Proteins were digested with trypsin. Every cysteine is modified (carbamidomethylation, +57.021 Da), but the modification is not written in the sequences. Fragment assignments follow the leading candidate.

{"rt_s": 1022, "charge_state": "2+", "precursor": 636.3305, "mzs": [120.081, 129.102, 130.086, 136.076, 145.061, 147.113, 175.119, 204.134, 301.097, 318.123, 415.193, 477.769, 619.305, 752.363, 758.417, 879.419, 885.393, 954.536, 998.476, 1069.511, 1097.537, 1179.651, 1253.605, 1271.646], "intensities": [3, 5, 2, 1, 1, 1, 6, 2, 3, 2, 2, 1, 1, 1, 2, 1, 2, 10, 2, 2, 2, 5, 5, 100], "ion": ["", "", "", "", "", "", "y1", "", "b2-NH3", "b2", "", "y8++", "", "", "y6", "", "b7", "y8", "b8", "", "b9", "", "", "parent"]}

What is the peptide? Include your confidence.
1. CR(+0.98)PVNQEIVR, 0.90

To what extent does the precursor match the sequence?
The expected m/z is 636.3299, making the error +1.0 ppm.